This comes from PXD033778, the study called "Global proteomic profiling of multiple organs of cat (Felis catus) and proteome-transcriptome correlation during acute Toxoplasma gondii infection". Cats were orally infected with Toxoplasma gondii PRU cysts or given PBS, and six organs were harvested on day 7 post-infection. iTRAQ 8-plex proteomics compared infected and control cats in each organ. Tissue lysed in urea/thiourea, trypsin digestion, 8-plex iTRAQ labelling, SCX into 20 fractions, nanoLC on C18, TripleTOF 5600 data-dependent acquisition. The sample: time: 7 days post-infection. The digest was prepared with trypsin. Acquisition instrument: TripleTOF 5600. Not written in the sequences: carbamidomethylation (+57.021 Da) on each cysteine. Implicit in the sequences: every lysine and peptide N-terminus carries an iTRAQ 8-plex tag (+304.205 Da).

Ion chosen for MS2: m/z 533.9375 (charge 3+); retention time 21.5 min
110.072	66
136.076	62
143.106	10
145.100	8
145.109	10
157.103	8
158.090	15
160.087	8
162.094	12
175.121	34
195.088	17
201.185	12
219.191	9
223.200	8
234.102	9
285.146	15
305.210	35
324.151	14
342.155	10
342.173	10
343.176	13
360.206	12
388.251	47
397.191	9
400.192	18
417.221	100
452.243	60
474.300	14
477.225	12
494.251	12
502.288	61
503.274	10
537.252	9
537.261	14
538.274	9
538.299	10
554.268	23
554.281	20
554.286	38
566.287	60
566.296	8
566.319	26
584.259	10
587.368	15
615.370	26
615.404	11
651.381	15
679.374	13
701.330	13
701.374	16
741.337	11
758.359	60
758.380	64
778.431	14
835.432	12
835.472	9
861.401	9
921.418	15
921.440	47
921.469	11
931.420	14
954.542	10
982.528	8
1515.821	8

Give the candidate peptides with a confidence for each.
M(ox)NLYGFHGGQR
Match confidence: confident

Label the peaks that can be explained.
110.072 -> immonium H | 136.076 -> immonium Y | 158.090 -> y1-NH3 | 175.121 -> y1 | 195.088 -> int. HG | 305.210 -> intact tag | 342.155 -> int. GFH | 343.176 -> y3-NH3 | 360.206 -> y3 | 400.192 -> y4-NH3 | 417.221 -> y4 | 452.243 -> b1 | 537.252 -> y5-NH3 | 538.299 -> a2 | 554.281 -> y5 | 566.287 -> b2 | 651.381 -> a3 | 679.374 -> b3 | 741.337 -> y7-NH3 | 758.359 -> y7 | 921.440 -> y8 | 982.528 -> b6-CH4SO

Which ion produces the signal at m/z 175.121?
That peak, m/z 175.121, is y1: the last residue (R), charge 1+.

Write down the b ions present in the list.
b1, b2 and b3.

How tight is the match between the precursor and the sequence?
theoretical_mz=533.9383; error=-1.5 ppm.

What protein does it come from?
Tenascin XB (TNXB, A0ABI7YZP1), residues 2299 to 2309.